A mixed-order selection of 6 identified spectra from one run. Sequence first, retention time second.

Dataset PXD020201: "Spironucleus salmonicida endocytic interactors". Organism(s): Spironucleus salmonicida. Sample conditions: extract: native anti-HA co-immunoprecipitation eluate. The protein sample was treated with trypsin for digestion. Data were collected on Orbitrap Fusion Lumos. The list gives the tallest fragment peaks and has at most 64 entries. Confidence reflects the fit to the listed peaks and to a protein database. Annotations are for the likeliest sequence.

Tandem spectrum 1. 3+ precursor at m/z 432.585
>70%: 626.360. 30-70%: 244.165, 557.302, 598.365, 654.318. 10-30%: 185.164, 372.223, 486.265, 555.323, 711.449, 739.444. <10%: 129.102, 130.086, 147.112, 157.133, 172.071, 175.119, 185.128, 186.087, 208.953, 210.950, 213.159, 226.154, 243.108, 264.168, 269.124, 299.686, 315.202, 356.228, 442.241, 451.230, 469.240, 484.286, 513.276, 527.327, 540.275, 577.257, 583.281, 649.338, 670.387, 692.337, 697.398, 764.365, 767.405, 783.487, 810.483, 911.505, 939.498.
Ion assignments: 147.11 y1; 244.17 y2; 315.20 y3; 372.22 y4; 486.27 y5; 557.30 y6; 670.39 y7; 213.16 b2; 484.29 b4; 555.32 b5; 626.36 b6; 739.44 b7; 810.48 b8; 129.10 y1-H2O; 130.09 y1-NH3; 226.15 y2-H2O; 469.24 y5-NH3; 540.28 y6-NH3; 185.16 a2; 527.33 a5; 598.37 a6; 711.45 a7; 157.13 int. AI-CO; 172.07 int. NG; 185.13 int. AI; 186.09 int. AN; 243.11 int. ANG; 442.24 int. VRDA
Hits:
1. IVRDAAIANGAPK, 99%
RT: 16.6 min

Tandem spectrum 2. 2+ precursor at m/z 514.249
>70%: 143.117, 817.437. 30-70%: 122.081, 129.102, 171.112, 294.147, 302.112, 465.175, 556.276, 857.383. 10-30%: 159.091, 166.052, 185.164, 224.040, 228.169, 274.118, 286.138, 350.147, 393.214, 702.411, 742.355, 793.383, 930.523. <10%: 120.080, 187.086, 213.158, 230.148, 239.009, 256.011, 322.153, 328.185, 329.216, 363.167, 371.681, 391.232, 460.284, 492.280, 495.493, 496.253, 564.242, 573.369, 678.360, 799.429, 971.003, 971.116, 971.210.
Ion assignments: 166.05 y1; 294.15 y2; 393.21 y3; 556.28 y4; 742.36 y5; 371.68 y5++; 857.38 y6; 171.11 b2; 286.14 b3; 230.15 y2-CH4SO; 329.22 y3-CH4SO; 492.28 y4-CH4SO; 678.36 y5-CH4SO; 363.17 y5-NH3++; 793.38 y6-CH4SO; 143.12 a2; 228.17 int. VK; 274.12 int. DW-CO; 302.11 int. DW; 322.15 int. WY-CO; 350.15 int. WY; 391.23 int. YVK; 465.18 int. DWY; 564.24 int. DWYV; 159.09 imm W
Hits:
1. GLDWYVKM[Oxidation], 99%
RT: 26.4 min

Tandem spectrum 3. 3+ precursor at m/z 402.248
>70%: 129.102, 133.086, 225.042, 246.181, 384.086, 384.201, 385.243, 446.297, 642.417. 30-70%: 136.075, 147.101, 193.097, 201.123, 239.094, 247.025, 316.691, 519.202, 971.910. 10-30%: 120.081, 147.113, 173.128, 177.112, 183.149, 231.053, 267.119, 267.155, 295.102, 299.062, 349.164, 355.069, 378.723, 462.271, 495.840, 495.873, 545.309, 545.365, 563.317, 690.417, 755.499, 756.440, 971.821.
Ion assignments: 147.11 y1; 246.18 y2; 446.30 y4; 545.37 y5; 642.42 y6; 755.50 y7; 563.32 b5; 129.10 y1-H2O; 545.31 b5-H2O; 462.27 int. GYKL; 136.08 imm Y
Hits:
1. TGYKLPVSIVK, 99%
RT: 25.6 min

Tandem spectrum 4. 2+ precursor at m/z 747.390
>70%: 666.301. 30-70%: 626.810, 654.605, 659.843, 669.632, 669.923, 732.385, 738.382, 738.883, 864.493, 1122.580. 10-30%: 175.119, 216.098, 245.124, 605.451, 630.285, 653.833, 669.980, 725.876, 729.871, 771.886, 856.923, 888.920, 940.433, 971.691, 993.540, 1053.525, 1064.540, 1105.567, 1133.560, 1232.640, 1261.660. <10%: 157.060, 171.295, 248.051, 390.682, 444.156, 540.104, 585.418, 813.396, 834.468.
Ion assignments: 175.12 y1; 864.49 y8; 993.54 y9; 1122.58 y10; 216.10 b2; 630.29 b5; 1133.56 b10; 245.12 y2-NH3; 1261.66 y11-NH3; 1105.57 a10; 738.38 prec-H2O++; 738.88 prec-NH3++
Hits:
1. SQREEIFATAVSR, 99%
RT: 22.3 min

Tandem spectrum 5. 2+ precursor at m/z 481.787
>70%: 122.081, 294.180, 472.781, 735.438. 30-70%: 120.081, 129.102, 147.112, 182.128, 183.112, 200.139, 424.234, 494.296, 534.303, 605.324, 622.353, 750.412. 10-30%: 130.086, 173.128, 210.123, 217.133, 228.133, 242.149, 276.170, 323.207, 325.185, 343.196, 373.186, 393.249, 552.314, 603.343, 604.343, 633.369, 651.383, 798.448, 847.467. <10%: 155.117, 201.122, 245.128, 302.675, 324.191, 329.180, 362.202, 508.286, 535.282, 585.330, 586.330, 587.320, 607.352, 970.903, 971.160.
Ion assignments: 147.11 y1; 294.18 y2; 393.25 y3; 494.30 y4; 622.35 y5; 735.44 y6; 228.13 b2; 129.10 y1-H2O; 130.09 y1-NH3; 276.17 y2-H2O; 604.34 y5-H2O; 605.32 y5-NH3; 302.68 y5-H2O++; 210.12 b2-H2O; 323.21 b3-H2O; 324.19 b3-NH3; 552.31 b5-H2O; 651.38 b6-H2O; 798.45 b7-H2O; 200.14 a2; 472.78 prec-H2O++; 173.13 int. TV-CO; 183.11 int. TV-H2O; 201.12 int. TV; 242.15 int. IQ; 325.19 int. IQT-H2O; 329.18 int. QTV; 343.20 int. IQT; 120.08 imm F
Hits:
1. QVIQTVFK, 99%
RT: 24.2 min

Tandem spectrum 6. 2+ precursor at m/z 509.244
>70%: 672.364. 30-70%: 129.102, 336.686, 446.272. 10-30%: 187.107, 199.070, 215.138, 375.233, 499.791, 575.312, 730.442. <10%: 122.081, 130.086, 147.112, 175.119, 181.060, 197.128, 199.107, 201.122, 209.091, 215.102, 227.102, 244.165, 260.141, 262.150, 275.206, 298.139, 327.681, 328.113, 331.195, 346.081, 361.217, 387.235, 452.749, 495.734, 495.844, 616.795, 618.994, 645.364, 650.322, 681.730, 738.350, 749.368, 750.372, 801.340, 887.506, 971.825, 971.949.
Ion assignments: 175.12 y1; 262.15 y2; 375.23 y3; 446.27 y4; 575.31 y5; 672.36 y6; 336.69 y6++; 327.68 y6-H2O++; 199.07 b2-H2O; 328.11 b3-H2O; 199.11 int. EP-CO; 201.12 int. LS; 209.09 int. EP-H2O; 227.10 int. EP; 298.14 int. PEA
Hits:
1. ESEPEALSR, 99%
RT: 16.2 min